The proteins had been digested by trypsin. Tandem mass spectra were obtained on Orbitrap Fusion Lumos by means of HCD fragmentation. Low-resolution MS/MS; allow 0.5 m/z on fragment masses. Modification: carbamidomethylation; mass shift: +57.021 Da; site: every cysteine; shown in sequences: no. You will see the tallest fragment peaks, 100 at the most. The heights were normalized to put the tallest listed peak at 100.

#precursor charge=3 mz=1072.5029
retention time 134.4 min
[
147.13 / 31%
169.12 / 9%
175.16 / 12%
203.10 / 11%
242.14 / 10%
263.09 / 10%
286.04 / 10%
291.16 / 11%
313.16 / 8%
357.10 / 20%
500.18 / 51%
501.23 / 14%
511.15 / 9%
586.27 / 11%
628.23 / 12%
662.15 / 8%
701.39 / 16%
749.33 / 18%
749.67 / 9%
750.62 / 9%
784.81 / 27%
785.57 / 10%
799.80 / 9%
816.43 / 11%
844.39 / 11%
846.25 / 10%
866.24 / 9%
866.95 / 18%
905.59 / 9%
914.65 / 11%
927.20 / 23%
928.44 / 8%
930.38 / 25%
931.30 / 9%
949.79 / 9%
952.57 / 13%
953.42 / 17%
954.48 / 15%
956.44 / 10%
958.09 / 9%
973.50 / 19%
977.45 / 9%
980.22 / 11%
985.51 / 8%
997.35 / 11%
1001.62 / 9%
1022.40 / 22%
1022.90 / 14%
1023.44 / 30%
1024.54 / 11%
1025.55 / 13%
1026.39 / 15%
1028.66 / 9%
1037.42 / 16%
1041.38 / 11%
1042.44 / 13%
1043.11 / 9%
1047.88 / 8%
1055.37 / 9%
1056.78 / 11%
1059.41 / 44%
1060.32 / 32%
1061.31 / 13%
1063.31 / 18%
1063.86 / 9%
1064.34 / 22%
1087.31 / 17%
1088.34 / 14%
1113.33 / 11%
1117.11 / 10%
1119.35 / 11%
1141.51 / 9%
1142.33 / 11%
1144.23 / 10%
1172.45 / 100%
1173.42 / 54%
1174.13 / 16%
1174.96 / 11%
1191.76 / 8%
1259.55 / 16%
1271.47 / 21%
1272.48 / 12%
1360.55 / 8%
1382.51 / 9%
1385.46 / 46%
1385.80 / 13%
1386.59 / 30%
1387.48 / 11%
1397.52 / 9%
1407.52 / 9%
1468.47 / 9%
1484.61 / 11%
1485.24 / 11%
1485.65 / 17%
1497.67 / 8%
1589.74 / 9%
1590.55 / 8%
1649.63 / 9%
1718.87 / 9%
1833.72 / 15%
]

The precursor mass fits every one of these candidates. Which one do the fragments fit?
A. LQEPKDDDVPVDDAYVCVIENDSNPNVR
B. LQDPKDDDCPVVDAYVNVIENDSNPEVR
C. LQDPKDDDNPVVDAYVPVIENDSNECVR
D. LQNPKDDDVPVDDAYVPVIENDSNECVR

B (LQDPKDDDCPVVDAYVNVIENDSNPEVR). How many b and y ions does each candidate match? 4 for A, 23 for B, 7 for C and 6 for D.

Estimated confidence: 99%
Explained peaks:
175.16 → y1
500.18 → y4
701.39 → y6
816.43 → y7
930.38 → y8
1059.41 → y9
1172.45 → y10
1271.47 → y11
1385.46 → y12
1484.61 → y13
1718.87 → y15
1833.72 → y16
242.14 → b2
357.10 → b3
1087.31 → b9
1382.51 → b12
1497.67 → b13
749.33 → b13++
784.81 → b14++
866.24 → b15++
1022.40 → b18++
1407.52 → b25++
1041.38 → y9-H2O
501.23 → y4 13C
931.30 → y8 13C
1060.32 → y9 13C
1088.34 → b9 13C
1173.42 → y10 13C
1272.48 → y11 13C